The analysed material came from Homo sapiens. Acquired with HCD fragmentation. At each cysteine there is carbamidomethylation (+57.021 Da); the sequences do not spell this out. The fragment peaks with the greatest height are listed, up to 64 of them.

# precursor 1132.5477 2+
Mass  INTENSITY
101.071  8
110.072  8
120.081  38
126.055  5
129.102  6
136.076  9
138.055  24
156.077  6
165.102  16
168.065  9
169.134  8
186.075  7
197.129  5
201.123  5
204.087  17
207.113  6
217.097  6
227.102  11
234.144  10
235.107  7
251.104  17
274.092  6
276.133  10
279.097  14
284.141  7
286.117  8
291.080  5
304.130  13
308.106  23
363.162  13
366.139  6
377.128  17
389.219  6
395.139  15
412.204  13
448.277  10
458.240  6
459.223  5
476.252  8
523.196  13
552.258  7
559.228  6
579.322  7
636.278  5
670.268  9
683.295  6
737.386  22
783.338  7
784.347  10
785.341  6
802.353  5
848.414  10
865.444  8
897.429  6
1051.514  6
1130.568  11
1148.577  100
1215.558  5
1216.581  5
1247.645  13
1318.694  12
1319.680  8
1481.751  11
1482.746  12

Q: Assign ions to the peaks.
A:
234.144: y2+
448.277: y4+
579.322: y5+
737.386: y7+
865.444: y8+
1051.514: y9+
1148.577: y10+
1247.645: y11+
1318.694: y12+
1481.751: y13+
308.106: b2+
395.139: b3+
670.268: b5+
129.102: y1-H2O+
848.414: y8-NH3+
1130.568: y10-H2O+
377.128: b3-H2O+
169.134: internal-VP-CO
197.129: internal-VP
201.123: internal-LS
207.113: internal-SF-CO
217.097: internal-SF-H2O
235.107: internal-SF
276.133: internal-FQ
284.141: internal-PW
389.219: internal-FQI
476.252: internal-SFQI
523.196: internal-CSFQ
101.071: Q immonium
120.081: F immonium
136.076: Y immonium
1482.746: y13+ isotope

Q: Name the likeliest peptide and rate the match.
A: FCSFQIYAVPWQGTMTLSK
How sure: 99%
Not ruled out: -

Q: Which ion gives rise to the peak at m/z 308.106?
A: m/z 308.106 = b2+; the first 2 residues (FC), charge 1+.

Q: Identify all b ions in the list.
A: b2, b3 and b5.

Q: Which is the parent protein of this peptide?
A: Cystatin-C (CST3, P01034), residues 122 to 140.

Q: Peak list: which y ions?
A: y2, y4, y5, y7, y8, y9, y10, y11, y12 and y13.